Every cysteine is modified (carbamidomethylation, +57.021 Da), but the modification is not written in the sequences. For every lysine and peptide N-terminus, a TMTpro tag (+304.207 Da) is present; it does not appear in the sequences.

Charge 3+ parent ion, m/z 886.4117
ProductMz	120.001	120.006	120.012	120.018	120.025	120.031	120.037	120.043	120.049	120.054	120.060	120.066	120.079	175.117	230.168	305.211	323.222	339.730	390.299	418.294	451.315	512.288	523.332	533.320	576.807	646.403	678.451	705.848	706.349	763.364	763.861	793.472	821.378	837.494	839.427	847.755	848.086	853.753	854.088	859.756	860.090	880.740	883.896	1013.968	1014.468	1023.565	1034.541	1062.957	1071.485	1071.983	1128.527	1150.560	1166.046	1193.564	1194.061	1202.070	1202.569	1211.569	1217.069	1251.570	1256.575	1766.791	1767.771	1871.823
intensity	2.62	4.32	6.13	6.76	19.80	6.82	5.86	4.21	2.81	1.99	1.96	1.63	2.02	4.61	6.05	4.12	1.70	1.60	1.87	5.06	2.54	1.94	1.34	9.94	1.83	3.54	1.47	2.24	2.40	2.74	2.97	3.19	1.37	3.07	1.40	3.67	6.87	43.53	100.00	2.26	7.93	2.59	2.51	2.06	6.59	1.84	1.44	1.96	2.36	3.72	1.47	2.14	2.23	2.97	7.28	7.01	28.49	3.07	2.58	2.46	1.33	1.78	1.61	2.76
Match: IDLFGS[Phospho]DDEEESEEAKR
Confidence: 99%
Molecular formula: C97[13C]14H176N23[15N]4O45P
Precursor error: -10.1 ppm
Explained intensity: 55%
Measured neutral mass: 2656.213 Da
Specificity: one end was not made by the enzyme
Order not fixed by the main ion series: G5-D7, S12-E14, A15-K16
Fragment annotation:
precursor-H3PO4^3 M+1 854.088
precursor-H3PO4^3 853.753
b2 533.320
b1 418.294
y1 175.117
tag ion 305.211
y16-H3PO4^2 M+1 1071.983
b3 646.403
b4 793.472
y10^2 M+1 763.861
y10^2 763.364
precursor-NH3^3 880.740
y13-H3PO4^2 883.896
y9^2 M+1 706.349
y16-H3PO4^2 1071.485
y9^2 705.848
y15-H3PO4^2 1013.968
imm F 120.079
y15^2 1062.957
y6^2 512.288
a1 390.299
y6 1023.565
y7^2 576.807
y13-H3PO4 1766.791
y3^2 339.730
y3 678.451
b7-H3PO4 1034.541

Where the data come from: Species in the dataset: Homo sapiens and Bos taurus. Experimental condition: strain: Expi293; material: cell line tryptic peptides; treatment: pooled quench conditions; extract: phosphopeptide enriched (Zr IMAC); pooled channels: Tris, hydroxylamine, methylamine quench. Protein cleavage by trypsin. Acquired on Orbitrap Ascend with HCD.